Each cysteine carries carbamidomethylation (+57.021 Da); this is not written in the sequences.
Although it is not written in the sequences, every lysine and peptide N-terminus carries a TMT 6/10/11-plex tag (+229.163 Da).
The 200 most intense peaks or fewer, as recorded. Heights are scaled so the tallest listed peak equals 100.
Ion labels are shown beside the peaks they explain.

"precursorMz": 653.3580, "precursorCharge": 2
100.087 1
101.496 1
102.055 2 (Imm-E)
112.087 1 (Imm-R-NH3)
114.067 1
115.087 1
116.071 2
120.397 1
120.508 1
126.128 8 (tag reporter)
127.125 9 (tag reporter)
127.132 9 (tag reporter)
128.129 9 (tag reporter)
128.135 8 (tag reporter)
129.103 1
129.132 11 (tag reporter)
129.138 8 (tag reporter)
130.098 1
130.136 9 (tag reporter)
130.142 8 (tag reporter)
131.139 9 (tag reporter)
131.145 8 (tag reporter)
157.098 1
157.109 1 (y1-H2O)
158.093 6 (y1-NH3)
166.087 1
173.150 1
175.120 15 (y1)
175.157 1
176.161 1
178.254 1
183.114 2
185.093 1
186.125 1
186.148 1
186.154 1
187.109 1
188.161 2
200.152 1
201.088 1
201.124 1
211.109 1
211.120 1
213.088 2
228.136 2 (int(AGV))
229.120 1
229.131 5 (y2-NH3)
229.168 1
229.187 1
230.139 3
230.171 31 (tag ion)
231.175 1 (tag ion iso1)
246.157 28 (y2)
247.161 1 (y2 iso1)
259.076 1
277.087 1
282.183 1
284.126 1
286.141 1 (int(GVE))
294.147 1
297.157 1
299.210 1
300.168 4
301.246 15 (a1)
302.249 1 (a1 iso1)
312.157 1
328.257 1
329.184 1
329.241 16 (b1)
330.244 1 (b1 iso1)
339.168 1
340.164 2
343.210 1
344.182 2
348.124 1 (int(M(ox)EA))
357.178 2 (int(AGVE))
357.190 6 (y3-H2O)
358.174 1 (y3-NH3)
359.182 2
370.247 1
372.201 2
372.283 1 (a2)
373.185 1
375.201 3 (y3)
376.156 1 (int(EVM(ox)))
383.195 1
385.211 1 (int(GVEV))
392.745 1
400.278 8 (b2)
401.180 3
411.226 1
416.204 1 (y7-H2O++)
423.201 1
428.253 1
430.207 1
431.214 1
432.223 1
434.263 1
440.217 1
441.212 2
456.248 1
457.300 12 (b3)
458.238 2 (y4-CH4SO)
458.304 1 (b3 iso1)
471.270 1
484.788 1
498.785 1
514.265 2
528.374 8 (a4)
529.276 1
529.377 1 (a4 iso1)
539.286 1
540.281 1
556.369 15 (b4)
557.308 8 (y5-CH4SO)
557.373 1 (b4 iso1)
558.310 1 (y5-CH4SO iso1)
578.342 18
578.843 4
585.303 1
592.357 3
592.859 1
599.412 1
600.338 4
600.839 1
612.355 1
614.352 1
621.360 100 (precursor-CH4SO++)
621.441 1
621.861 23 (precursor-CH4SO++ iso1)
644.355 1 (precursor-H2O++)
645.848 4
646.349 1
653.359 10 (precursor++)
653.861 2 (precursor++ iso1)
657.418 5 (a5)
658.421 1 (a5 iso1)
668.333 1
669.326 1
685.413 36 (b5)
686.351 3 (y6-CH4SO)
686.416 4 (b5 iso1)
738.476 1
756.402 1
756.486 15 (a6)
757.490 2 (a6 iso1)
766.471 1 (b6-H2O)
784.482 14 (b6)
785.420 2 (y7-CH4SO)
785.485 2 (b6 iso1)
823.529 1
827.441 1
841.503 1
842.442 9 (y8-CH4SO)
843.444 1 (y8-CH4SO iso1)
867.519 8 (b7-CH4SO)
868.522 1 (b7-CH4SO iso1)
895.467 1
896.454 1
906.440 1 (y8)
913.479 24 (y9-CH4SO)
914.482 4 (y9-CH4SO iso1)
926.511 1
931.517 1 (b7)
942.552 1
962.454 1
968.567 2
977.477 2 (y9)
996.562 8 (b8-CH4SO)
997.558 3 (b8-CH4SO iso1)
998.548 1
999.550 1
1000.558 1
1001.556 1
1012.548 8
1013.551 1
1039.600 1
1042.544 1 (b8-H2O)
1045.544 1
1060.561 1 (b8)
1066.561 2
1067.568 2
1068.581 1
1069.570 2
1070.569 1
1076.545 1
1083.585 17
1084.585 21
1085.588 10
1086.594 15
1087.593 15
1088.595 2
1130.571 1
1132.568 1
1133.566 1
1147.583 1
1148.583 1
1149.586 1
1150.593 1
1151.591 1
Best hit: VAGVEVM(ox)EAR (confident, 99%)
Modifications: oxidation on M7; Precursor error: +4.1 ppm; Bonds covered: 9 of 9; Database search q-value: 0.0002; Observed mass: 1304.701 Da; Order not fixed by the main ion series: none

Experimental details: The sample comes from Desulfitobacterium hafniense DCB-2. Recorded for this sample: strain: DCB-2; material: cells; extract: OFF-Gel peptide fraction; fraction: 02. The protease here was trypsin. The peptide ions were fragmented by HCD; the mass spectrometer was Orbitrap Fusion Lumos.